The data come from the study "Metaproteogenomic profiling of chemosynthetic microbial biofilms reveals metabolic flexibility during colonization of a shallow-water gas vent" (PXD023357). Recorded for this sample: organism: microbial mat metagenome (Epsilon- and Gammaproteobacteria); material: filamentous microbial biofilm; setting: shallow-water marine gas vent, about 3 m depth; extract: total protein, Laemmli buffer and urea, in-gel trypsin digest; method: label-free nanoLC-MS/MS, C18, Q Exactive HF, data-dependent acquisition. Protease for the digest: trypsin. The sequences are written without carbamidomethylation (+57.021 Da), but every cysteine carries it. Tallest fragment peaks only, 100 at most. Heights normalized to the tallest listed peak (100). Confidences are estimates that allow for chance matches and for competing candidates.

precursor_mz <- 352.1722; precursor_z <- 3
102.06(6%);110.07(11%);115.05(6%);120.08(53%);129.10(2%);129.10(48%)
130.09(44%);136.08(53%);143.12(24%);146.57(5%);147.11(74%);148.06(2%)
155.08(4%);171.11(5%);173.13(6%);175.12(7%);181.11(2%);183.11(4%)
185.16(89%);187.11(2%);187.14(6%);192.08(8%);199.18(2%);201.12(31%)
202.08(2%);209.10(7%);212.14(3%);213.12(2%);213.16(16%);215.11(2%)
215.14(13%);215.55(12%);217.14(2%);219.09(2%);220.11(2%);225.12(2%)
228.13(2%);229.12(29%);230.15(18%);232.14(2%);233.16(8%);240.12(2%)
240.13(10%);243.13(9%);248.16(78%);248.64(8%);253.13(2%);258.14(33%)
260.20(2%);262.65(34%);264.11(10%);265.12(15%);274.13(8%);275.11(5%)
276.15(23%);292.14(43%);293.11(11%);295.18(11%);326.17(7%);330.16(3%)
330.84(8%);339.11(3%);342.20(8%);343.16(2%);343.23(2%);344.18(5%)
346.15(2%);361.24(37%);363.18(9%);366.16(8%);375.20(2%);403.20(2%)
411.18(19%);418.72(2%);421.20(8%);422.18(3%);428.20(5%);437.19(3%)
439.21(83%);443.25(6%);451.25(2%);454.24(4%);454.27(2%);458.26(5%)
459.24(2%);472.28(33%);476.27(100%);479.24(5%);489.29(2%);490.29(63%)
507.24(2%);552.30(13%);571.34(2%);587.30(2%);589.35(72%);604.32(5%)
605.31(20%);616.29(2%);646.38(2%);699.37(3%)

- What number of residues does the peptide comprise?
  8 amino acid residues.

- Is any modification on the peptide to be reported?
  Yes, modified as follows: oxidation on M1.

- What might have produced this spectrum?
  M[Oxidation]AHFIYEK
Probability correct: 99%

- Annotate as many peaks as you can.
  102.06 [imm. E]; 110.07 [imm. H]; 120.08 [imm. F]; 129.10 [y1-H2O]; 130.09 [y1-NH3]; 136.08 [imm. Y]; 147.11 [y1]; 155.08 [b2-CH4SO]; 220.11 [y3 2+]; 258.14 [y2-H2O]; 276.15 [y2]; 292.14 [b3-CH4SO]; 330.84 [precursor-CH4SO 3+]; 418.72 [y6 2+]; 439.21 [b4-CH4SO]; 454.24 [y7 2+]; 552.30 [y4]; 616.29 [b5]; 699.37 [y5]

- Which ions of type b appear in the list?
  b5.